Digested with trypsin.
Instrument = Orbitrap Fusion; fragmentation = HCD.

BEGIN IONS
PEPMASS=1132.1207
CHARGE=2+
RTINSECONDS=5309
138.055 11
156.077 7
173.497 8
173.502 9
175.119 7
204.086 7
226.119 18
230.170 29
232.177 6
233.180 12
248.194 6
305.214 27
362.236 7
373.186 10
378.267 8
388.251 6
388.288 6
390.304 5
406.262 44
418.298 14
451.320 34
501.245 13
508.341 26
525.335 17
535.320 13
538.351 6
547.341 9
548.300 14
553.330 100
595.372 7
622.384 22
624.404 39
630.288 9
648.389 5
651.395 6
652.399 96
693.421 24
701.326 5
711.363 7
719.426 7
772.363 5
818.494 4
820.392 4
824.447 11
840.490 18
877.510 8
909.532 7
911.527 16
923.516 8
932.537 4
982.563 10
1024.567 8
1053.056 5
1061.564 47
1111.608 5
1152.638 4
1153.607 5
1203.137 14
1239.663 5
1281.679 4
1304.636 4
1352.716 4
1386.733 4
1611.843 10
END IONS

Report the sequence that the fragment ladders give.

The neutral mass of the precursor (m/z 1132.1207, 2+) is 2262.227 Da.

We read the y series from the C-terminus, starting from water plus a proton (19.018):
y1 451.320: +432.302 = K(+304.21)
y2 508.341: +57.021 = G
y3 622.384: +114.043 = N
y4 693.421: +71.037 = A
y5 840.490: +147.069 = F
y6 911.527: +71.037 = A
y7 982.563: +71.036 = A
y8 1111.608: +129.045 = E
y9 1239.663: +128.055 = Q
y10 1386.733: +147.070 = F
y12 1611.843: +225.110 = maybe P + Q; order not shown
From the last y ion to the whole peptide (MH+): 651.39 = an unassigned stretch

Here is the b series, read from the N-terminus and starting from a proton (1.007):
b1 406.262: +405.255 = T with the terminal +304.21
b2 553.330: +147.068 = F
b3 652.399: +99.069 = V
b5 877.510: +225.111 = maybe P + Q; order not shown
b7 1152.638: +275.128 = maybe F + Q; order not shown
b8 1281.679: +129.041 = E
b9 1352.716: +71.037 = A

Combined: (+304.21)-TFV{225.111}FQEAAFANGK(+304.21). These steps give only the mass of each gap.

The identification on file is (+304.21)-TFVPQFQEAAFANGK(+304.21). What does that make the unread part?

The gap of 225.111 is PQ, calculated 225.111.
Peptide mass: 2262.229 Da (calculated).

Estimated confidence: firm, 99%
What each peak is: 226.119 = internal PQ; 305.214 = tag ion; 373.186 = internal PQF; 378.267 = a1; 406.262 = b1; 451.320 = y1; 501.245 = internal PQFQ; 508.341 = y2; 525.335 = a2; 535.320 = b2-H2O; 553.330 = b2; 622.384 = y3; 624.404 = a3; 630.288 = internal PQFQE; 652.399 = b3; 693.421 = y4; 701.326 = internal PQFQEA; 840.490 = y5; 877.510 = b5; 911.527 = y6; 982.563 = y7; 1111.608 = y8; 1152.638 = b7; 1239.663 = y9; 1281.679 = b8; 1352.716 = b9; 1386.733 = y10; 1611.843 = y12